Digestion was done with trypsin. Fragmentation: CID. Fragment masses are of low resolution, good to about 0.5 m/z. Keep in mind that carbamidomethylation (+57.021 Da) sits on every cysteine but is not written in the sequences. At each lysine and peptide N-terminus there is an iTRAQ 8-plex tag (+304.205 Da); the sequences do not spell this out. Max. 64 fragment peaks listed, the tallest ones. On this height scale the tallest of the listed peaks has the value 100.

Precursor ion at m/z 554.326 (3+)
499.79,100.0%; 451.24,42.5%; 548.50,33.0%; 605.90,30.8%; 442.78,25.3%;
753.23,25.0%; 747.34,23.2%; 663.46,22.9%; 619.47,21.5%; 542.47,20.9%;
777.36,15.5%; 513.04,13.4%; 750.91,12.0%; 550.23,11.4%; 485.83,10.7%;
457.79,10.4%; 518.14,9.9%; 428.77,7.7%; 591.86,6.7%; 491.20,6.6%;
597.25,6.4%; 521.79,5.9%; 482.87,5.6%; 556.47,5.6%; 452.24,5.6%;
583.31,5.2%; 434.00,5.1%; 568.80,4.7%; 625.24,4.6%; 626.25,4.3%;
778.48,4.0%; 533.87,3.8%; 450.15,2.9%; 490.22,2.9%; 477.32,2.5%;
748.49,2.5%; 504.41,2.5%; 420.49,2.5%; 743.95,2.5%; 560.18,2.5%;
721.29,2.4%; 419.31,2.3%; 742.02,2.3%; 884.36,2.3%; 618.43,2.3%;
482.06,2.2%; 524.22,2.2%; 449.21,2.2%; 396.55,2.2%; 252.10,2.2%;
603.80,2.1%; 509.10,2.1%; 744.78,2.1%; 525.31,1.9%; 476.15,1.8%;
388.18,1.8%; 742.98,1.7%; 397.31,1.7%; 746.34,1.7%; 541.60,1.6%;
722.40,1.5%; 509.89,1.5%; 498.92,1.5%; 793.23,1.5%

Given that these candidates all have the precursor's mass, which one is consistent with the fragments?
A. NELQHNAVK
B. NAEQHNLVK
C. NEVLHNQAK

Best fit: B
The number of matched b and y ions is 6 for A, 15 for B and 5 for C.

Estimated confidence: 0.99
Matched peaks:
| m/z | ion |
|---|---|
| 451.24 | y1 |
| 550.23 | y2 |
| 663.46 | y3 |
| 777.36 | y4 |
| 457.79 | y5^2+ |
| 521.79 | y6^2+ |
| 419.31 | b1 |
| 490.22 | b2 |
| 619.47 | b3 |
| 747.34 | b4 |
| 884.36 | b5 |
| 442.78 | b5^2+ |
| 499.79 | b6^2+ |
| 556.47 | b7^2+ |
| 605.90 | b8^2+ |
| 548.50 | precursor-H2O^3+ |
| 452.24 | y1 isotope |
| 748.49 | b4 isotope |
| 778.48 | y4 isotope |